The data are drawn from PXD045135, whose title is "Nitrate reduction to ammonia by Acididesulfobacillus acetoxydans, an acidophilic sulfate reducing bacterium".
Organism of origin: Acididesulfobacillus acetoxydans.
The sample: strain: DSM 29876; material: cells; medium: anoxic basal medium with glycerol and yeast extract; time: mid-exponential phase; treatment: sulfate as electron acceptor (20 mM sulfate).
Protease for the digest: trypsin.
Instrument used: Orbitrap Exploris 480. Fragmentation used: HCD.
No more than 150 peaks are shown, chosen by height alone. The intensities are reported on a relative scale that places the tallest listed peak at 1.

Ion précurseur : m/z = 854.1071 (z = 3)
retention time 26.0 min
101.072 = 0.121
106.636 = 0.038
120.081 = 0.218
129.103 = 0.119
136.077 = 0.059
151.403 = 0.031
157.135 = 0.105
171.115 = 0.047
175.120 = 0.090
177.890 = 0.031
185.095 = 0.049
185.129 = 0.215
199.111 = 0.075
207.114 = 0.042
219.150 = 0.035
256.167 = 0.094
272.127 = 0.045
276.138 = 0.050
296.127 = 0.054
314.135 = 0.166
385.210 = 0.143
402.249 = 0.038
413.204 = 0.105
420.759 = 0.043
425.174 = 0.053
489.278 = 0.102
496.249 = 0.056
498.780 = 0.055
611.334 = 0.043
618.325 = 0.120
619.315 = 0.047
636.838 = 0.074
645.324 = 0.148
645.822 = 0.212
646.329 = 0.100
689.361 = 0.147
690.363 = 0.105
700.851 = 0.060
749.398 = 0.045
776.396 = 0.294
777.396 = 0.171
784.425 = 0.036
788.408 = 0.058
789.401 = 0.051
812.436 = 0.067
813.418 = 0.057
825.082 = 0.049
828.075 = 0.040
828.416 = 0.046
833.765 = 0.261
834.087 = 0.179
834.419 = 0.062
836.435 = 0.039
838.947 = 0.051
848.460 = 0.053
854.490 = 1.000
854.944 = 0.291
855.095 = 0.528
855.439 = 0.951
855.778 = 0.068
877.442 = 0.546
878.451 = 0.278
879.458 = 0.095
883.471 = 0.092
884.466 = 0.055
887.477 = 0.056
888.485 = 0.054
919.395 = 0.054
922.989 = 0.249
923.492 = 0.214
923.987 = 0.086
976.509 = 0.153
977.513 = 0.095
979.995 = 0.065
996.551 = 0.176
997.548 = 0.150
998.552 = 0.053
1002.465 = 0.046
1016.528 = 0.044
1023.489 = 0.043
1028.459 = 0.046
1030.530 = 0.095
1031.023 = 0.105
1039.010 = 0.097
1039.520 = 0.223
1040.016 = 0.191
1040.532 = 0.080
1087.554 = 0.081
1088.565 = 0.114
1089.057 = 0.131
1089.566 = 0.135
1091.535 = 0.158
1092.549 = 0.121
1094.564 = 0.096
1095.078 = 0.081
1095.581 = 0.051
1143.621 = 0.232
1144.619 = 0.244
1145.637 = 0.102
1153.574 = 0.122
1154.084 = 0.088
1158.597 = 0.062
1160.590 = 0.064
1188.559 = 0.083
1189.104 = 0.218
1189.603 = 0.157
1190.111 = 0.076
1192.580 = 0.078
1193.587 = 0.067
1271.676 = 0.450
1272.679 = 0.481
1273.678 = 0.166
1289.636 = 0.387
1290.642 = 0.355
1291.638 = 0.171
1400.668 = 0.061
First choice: LAAEVGDRALFQPTDVTSAESVQR
Match confidence: 0.99
Lower-ranked matches: none in contention
Mods: none
Observed mass: 2559.299 Da
Order not fixed by the main ion series: L1-A2, G6-R8, V22-Q23
Assignments: 101.072 is imm. Q; 120.081 is imm. F; 157.135 is a(2); 171.115 is int PT-CO; 175.120 is y(1); 185.129 is b(2); 199.111 is int PT; 256.167 is b(3); 272.127 is int AAE; 276.138 is int FQ; 296.127 is int PTD-H2O; 314.135 is int PTD; 385.210 is b(4); 402.249 is y(3); 413.204 is int PTDV; 489.278 is y(4); 498.780 is b(10)++; 618.325 is y(5); 645.324 is y(12)++; 645.822 is y(12)++ M+1; 646.329 is y(12)++ M+2; 689.361 is y(6); 690.363 is y(6) M+1; 700.851 is y(13)-NH3++; 776.396 is y(7); 777.396 is y(7) M+1; 812.436 is b(8); 877.442 is y(8); 878.451 is y(8) M+1; 879.458 is y(8) M+2; 883.471 is b(9); 976.509 is y(9); 977.513 is y(9) M+1; 996.551 is b(10); 997.548 is b(10) M+1; 998.552 is b(10) M+2; 1039.010 is y(19)++; 1039.520 is y(19)++ M+1; 1040.016 is y(19)++ M+2; 1088.565 is y(20)++; 1089.057 is y(20)++ M+1; 1089.566 is y(20)++ M+2; 1091.535 is y(10); 1143.621 is b(11); 1144.619 is b(11) M+1; 1192.580 is y(11); 1193.587 is y(11) M+1; 1271.676 is b(12); 1272.679 is b(12) M+1; 1273.678 is b(12) M+2; 1289.636 is y(12); 1290.642 is y(12) M+1; 1291.638 is y(12) M+2; 1400.668 is y(13)-NH3